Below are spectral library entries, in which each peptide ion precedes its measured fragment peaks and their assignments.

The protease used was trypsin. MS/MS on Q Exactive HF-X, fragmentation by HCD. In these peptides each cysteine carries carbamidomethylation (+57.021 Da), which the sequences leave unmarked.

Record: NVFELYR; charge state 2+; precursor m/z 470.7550
101.073 | 2
120.083 | 17 <F immonium>
127.089 | 5
129.104 | 7
136.078 | 2 <Y immonium>
141.104 | 9
147.115 | 6
157.099 | 13
158.094 | 2 <y1-NH3>
169.100 | 9
175.122 | 11 <y1>
185.095 | 10
186.126 | 61 <a2>
199.183 | 6
201.126 | 2
214.121 | 10 <b2>
216.843 | 2
226.158 | 9
227.179 | 4
228.138 | 2
229.120 | 2
232.143 | 3
240.101 | 2
244.169 | 100
249.127 | 2
277.122 | 4
282.111 | 5
300.123 | 23
300.932 | 3
321.160 | 3 <y2-NH3>
338.185 | 3 <y2>
345.229 | 7
357.181 | 2
357.259 | 2
358.214 | 2
361.194 | 2 <b3>
385.212 | 6
387.196 | 7
390.208 | 2 <internal FEL>
413.206 | 4
418.725 | 2
435.220 | 2
440.286 | 7
451.273 | 11 <y3>
453.726 | 3
456.251 | 2
458.315 | 15
484.243 | 4
512.298 | 3
529.353 | 30
562.310 | 2 <y4-H2O>
580.317 | 15 <y4>
583.338 | 2
597.337 | 2
642.439 | 17
710.364 | 2 <y5-NH3>
727.387 | 60 <y5>
742.464 | 2
757.467 | 28
826.481 | 4
836.442 | 10
843.513 | 2
844.500 | 49
854.491 | 3
Assignment confidence: high, 99%

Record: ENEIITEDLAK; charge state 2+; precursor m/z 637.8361
102.057 | 13 <a1>
129.104 | 81 <y1-H2O>
130.088 | 14 <y1-NH3>
136.078 | 7
147.115 | 26 <y1>
157.099 | 35
157.136 | 19
173.131 | 50
175.122 | 6
185.131 | 21
186.127 | 6
187.147 | 59
201.126 | 51 <y2-NH3>
213.127 | 11
215.142 | 35
226.085 | 17 <b2-H2O>
240.138 | 52
244.095 | 16 <b2>
258.148 | 69
275.175 | 8
276.158 | 12
286.180 | 14
311.176 | 7
314.212 | 23 <y3-NH3>
325.228 | 13
327.132 | 7
331.238 | 7 <y3>
338.103 | 11
353.223 | 19
355.129 | 32 <b3-H2O>
367.239 | 6
371.235 | 9
373.140 | 23 <b3>
375.230 | 13
385.250 | 10
414.275 | 9
423.193 | 10
424.261 | 9
440.219 | 8
441.201 | 7
442.272 | 9
468.214 | 12 <b4-H2O>
476.280 | 15
575.312 | 6 <y5>
604.338 | 7
619.329 | 6
628.365 | 6
676.360 | 46 <y6>
718.383 | 28
719.386 | 38
776.351 | 24
789.446 | 55 <y7>
831.468 | 33
832.471 | 61
889.438 | 23
902.513 | 56
903.510 | 100
960.476 | 28
992.502 | 9
1015.598 | 8
1016.594 | 27
1031.573 | 8 <y9>
1073.561 | 14
1117.643 | 19
Assignment confidence: high, 99%

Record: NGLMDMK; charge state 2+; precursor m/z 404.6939
104.055 | 23 <M immonium>
120.083 | 56
127.052 | 16
129.104 | 46 <y1-H2O>
130.088 | 15 <y1-NH3>
136.078 | 28
143.120 | 10
144.079 | 25 <a2>
147.115 | 42 <y1>
158.095 | 6
171.152 | 9
172.074 | 49 <b2>
174.995 | 8
175.121 | 33
177.104 | 6
181.100 | 16
197.131 | 8
199.183 | 13
209.094 | 9
215.084 | 7
223.111 | 32
235.122 | 6
237.126 | 14
240.137 | 21
244.168 | 9
246.158 | 13
247.079 | 12
249.163 | 10
251.106 | 21
257.096 | 7
264.137 | 7
266.652 | 6
268.132 | 7 <b3-NH3>
274.123 | 11
278.157 | 96 <y2>
285.090 | 6
285.159 | 18 <b3>
288.207 | 9
289.166 | 7
289.210 | 19
300.949 | 7
319.144 | 6
342.660 | 9
359.244 | 24
360.164 | 7 <internal LMD>
387.192 | 9
387.666 | 16
393.185 | 35 <y3>
394.195 | 6
466.261 | 7
468.300 | 11
470.279 | 9
471.282 | 11
488.289 | 30
489.293 | 40
497.177 | 12
524.227 | 100 <y4>
532.299 | 11
636.363 | 19
637.320 | 12
693.385 | 20
694.334 | 31 <y6>
703.370 | 17
704.318 | 11
Assignment confidence: high, 99%

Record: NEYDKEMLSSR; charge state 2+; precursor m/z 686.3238
101.073 | 6
102.057 | 3 <E immonium>
104.054 | 3 <M immonium>
129.104 | 14
130.089 | 3
136.078 | 7 <Y immonium>
139.023 | 8
147.115 | 6
175.122 | 9 <y1>
199.075 | 3
216.101 | 12 <a2>
226.085 | 6 <b2-H2O>
230.081 | 3
233.099 | 4
238.097 | 4
244.096 | 23 <b2>
261.095 | 3
277.088 | 4
286.192 | 2
300.940 | 4
329.150 | 4
333.182 | 7
349.188 | 7 <y3>
350.057 | 4
366.158 | 4
385.094 | 100
389.151 | 3 <b3-H2O>
405.149 | 7
407.157 | 5
425.732 | 3 <y7^2+>
462.274 | 8 <y4>
483.247 | 3 <y8^2+>
514.306 | 3
522.196 | 3 <b4>
546.771 | 4
547.265 | 5
551.315 | 6
564.779 | 17 <y9^2+>
592.796 | 3
593.317 | 12 <y5>
620.299 | 7 <y10-H2O^2+>
629.300 | 5 <y10^2+>
634.292 | 6
653.820 | 3
658.402 | 4
665.374 | 6
668.390 | 3
668.808 | 4
669.304 | 9
677.313 | 7 <prec-H2O^2+>
677.811 | 19 <prec-NH3^2+>
722.360 | 18 <y6>
776.423 | 3
780.401 | 10
850.456 | 12 <y7>
882.430 | 4
965.485 | 16 <y8>
982.484 | 3
987.527 | 7
988.580 | 56
1007.495 | 9
1045.499 | 4
1093.515 | 2
1128.550 | 14 <y9>
Assignment confidence: high, 99%

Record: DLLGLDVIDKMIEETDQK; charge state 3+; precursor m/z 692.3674
104.055 | 4 <M immonium>
120.083 | 3
129.105 | 9 <y1-H2O>
130.088 | 2 <y1-NH3>
133.088 | 4
143.120 | 3 <internal LG-CO>
147.115 | 6 <y1>
171.115 | 3 <internal LG>
183.116 | 5
183.151 | 3
187.074 | 3
187.111 | 3
199.183 | 2
201.126 | 100 <a2>
226.121 | 2
229.121 | 58 <b2>
229.148 | 3
233.168 | 3
240.137 | 2
244.132 | 3 <internal DK>
257.164 | 7 <y2-H2O>
258.148 | 12 <y2-NH3>
275.176 | 17 <y2>
286.144 | 10 <internal GLD>
300.912 | 3
300.952 | 7
312.195 | 3
328.191 | 2 <internal LDV>
342.207 | 7 <b3>
357.217 | 6 <internal IDK>
385.213 | 9 <internal GLDV>
390.203 | 6 <y3>
399.229 | 12 <b4>
470.305 | 3
491.251 | 6 <y4>
498.298 | 8
613.329 | 3
620.294 | 8 <y5>
675.341 | 5 <y11^2+>
724.874 | 8 <y12^2+>
726.409 | 4 <b7>
749.339 | 13 <y6>
775.455 | 2
782.398 | 11 <y13^2+>
838.935 | 5 <y14^2+>
859.425 | 3
862.427 | 9 <y7>
867.447 | 49 <y15^2+>
867.647 | 2
911.550 | 3
923.994 | 23 <y16^2+>
936.561 | 3
985.545 | 5
986.562 | 3
993.465 | 9 <y8>
1075.500 | 2
1121.562 | 4 <y9>
1124.584 | 5
1174.620 | 2
1213.645 | 2
1236.590 | 8 <y10>
1349.663 | 5 <y11>
1459.713 | 3
1460.735 | 3
Assignment confidence: high, 99%